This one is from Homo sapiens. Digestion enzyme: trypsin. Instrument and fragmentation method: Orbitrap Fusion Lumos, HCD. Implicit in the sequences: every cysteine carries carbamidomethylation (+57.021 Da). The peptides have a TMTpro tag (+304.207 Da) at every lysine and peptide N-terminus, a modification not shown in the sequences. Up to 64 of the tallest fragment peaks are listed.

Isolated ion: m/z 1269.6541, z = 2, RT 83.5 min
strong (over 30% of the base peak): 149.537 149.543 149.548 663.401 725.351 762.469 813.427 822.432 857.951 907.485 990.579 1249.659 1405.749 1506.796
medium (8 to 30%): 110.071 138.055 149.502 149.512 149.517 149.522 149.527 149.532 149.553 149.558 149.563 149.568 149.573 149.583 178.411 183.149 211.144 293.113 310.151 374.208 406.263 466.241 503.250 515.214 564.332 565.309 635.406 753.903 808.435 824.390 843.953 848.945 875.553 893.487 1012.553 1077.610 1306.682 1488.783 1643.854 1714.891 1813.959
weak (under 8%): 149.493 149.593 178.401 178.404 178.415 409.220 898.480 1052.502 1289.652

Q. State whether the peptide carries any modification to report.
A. Modifications to report: none.

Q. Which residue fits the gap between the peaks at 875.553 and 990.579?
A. The gap amounts to 115.026; the matching residue is aspartate (D) at residue mass 115.027.

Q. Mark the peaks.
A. 515.21 [y4]; 725.35 [y6 +PI]; 1289.65 [y12]; 406.26 [b1 +T]; 564.33 [b3 +TG]; 663.40 [b4 +V]; 762.47 [b5 +V]; 875.55 [b6 +L]; 990.58 [b7 +D]; 1077.61 [b8 +S]; 1249.66 [b10 +GD]; 1306.68 [b11 +G]; 1405.75 [b12 +V]; 1506.80 [b13 +T]; 1643.85 [b14 +H]; 822.43 [b14++]; 1714.89 [b15 +A]; 857.95 [b15++]; 1813.96 [b16 +V]; 907.49 [b16++]; 1012.55 [b18++ +PI]; 1488.78 [b13-H2O]; 813.43 [b14-H2O++]; 848.95 [b15-H2O++]; 898.48 [b16-H2O++]; 635.41 [a4]; 183.15 [PI-CO internal]; 211.14 [PI internal]; 293.11 [YE internal]; 310.15 [THA internal]; 374.21 [PIY internal]; 409.22 [VTHA internal]; 503.25 [PIYE internal]; 110.07 [Imm-H]

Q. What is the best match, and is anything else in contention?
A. TTGVVLDSGDGVTHAVPIYEGF
Confidence: 0.99

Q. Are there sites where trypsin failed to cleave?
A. Missed sites: 0.

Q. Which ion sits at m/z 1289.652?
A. m/z 1289.652 is labelled y12, which refers to the last 12 residues (GVTHAVPIYEGF), charge 1+.

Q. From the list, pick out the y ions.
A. y4, y6 and y12.